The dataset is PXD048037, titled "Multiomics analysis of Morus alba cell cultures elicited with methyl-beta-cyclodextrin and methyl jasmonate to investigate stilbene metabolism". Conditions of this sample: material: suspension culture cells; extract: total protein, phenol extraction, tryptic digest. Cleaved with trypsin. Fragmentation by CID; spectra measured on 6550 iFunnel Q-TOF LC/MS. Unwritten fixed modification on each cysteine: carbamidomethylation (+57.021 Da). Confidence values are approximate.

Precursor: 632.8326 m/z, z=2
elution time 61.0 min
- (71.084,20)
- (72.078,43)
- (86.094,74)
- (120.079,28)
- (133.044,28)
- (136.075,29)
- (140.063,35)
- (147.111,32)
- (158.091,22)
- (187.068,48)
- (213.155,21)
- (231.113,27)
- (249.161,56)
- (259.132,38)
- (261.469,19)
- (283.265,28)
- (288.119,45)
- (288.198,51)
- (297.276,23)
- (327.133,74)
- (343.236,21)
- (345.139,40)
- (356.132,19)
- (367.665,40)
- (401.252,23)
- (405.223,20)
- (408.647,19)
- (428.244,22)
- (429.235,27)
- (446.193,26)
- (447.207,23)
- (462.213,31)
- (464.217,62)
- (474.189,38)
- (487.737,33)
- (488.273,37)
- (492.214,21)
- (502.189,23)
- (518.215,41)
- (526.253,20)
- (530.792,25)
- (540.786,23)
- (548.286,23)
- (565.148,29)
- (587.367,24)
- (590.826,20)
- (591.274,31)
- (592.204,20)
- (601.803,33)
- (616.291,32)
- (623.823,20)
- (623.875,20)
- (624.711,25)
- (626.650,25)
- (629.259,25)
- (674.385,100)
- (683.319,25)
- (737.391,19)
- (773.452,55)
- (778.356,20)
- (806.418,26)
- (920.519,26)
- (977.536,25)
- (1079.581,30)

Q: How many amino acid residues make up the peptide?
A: The peptide is 12 residues long.

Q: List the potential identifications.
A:
- DATGFVSVAELR (0.99)

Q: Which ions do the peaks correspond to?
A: 674.385 -> y6; 86.094 -> Imm-L/I; 327.133 -> b4-H2O; 773.452 -> y7; 288.198 -> y2; 187.068 -> b2; 288.119 -> b3; 72.078 -> Imm-V; 345.139 -> b4; 474.189 -> b5-H2O; 488.273 -> y4; 591.274 -> b6; 120.079 -> Imm-F; 920.519 -> y8; 530.792 -> y10-H2O²⁺; 977.536 -> y9; 158.091 -> y1-NH3; 492.214 -> b5; 623.823 -> prec-H2O²⁺

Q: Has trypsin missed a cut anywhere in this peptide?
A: No.

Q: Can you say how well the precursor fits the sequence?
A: Theoretical m/z = 632.8302, thus error = +3.7 ppm.